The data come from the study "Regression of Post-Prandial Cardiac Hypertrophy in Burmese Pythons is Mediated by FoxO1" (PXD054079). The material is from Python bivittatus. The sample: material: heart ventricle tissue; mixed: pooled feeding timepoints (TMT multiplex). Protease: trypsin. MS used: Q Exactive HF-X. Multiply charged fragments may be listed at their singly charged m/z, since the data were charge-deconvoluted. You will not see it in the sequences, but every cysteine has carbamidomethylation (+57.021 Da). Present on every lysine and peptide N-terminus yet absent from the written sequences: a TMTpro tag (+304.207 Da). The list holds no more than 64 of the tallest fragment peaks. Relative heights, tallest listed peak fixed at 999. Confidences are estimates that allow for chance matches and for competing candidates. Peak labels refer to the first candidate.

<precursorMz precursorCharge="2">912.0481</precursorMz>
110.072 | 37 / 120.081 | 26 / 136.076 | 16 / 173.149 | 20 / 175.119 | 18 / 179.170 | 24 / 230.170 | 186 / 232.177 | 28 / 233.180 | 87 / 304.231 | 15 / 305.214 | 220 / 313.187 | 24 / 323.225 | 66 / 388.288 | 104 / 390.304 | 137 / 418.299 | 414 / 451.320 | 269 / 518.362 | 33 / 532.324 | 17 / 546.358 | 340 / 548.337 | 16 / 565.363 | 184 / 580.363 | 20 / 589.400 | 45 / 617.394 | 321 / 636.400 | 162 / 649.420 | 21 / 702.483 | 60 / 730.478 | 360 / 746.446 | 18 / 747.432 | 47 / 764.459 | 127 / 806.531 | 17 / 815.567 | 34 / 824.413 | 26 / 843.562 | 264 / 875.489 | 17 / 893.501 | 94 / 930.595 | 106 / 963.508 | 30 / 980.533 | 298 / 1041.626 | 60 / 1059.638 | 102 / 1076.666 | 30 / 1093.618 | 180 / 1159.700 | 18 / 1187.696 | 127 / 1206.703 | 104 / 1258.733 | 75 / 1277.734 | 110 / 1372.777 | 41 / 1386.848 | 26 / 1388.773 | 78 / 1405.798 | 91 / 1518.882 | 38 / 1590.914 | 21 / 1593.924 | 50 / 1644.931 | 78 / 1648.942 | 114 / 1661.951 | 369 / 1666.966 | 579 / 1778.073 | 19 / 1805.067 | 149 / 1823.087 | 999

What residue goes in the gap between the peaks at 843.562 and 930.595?
For a gap of 87.033, the match is serine (S), with residue mass 87.032.

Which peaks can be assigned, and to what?
1823.087: precursor, 418.299: b1, 730.478: b4, 546.358: b2, 617.394: b3, 980.533: y6, 451.320: y1, 843.562: b5, 305.214: tag ion, 565.363: y2, 1093.618: y7, 636.400: y3, 390.304: a1, 1187.696: b8, 764.459: y4, 1277.734: y9, 930.595: b6, 1206.703: y8, 1059.638: b7, 893.501: y5, 1405.798: y10, 1388.773: y10-NH3, 1258.733: b9, 702.483: a4, 1041.626: b7-H2O, 747.432: y4-NH3, 589.400: a3, 1372.777: b10, 815.567: a5, 518.362: a2, 963.508: y6-NH3, 313.187: internal QAL, 1159.700: a8, 746.446: y4-H2O, 875.489: y5-H2O, 548.337: y2-NH3

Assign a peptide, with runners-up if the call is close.
#1 LQALLSEQANK (firm, 99%)